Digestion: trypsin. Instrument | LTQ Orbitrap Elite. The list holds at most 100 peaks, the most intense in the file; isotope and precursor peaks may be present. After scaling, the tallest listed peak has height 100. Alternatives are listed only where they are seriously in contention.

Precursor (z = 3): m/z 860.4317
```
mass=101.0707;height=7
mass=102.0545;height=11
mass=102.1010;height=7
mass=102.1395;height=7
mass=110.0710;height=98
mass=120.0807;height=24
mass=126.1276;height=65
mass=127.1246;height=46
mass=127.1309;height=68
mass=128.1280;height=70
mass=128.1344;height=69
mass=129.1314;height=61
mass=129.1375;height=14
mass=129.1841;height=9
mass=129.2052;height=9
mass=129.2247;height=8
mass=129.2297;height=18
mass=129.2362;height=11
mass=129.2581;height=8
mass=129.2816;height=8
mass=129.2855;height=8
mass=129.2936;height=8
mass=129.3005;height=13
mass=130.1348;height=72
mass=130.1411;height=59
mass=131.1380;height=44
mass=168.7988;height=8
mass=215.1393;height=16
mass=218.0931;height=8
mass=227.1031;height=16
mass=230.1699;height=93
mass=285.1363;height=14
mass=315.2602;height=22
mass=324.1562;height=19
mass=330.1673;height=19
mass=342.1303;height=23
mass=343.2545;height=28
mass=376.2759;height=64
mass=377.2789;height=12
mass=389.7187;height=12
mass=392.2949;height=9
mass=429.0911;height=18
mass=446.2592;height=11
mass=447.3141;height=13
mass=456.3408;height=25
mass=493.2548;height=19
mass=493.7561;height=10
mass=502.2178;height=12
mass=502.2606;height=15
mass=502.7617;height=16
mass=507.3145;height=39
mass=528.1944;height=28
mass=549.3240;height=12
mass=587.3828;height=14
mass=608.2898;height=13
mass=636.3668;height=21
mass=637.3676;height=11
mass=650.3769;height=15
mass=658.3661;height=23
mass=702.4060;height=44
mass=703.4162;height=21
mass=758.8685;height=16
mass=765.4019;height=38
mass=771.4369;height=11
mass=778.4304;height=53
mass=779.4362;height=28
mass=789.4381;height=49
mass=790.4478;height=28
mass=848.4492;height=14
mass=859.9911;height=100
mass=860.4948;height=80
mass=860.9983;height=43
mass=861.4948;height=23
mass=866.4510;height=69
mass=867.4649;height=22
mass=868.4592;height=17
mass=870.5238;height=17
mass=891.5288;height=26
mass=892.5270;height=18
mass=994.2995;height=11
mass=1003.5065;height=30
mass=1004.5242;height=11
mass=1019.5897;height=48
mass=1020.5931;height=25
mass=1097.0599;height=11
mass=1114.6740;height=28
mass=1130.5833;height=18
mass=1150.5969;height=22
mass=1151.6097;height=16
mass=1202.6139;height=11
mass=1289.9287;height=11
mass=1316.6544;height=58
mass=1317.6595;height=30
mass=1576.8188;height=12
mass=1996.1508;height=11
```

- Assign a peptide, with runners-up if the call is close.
  (tmt)-ILMDSPEDADIFHTEEMK(tmt) (secure, 99%)

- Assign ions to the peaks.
  102.05: E immonium, 110.07: H immonium, 120.08: F immonium, 126.13: tag reporter, 127.12: tag reporter, 127.13: tag reporter, 128.13: tag reporter, 128.13: tag reporter, 129.13: tag reporter, 129.14: tag reporter, 130.13: tag reporter, 130.14: tag reporter, 131.14: tag reporter, 227.10: int PE, 230.17: tag ion, 285.14: int FH, 315.26: a1, 342.13: int PED, 343.25: b1, 376.28: y1, 377.28: y1 iso1, 456.34: b2, 493.25: y6-H2O++, 493.76: y6-H2O++ iso1, 502.26: y6++, 502.76: y6++ iso1, 507.31: y2, 528.19: int PEDAD, 587.38: b3, 636.37: y3, 637.37: y3 iso1, 702.41: b4, 765.40: y4, 771.44: b5-H2O, 789.44: b5, 790.45: b5 iso1, 848.45: y5-H2O, 866.45: y5, 1003.51: y6

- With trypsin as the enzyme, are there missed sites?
  Missed sites: 0.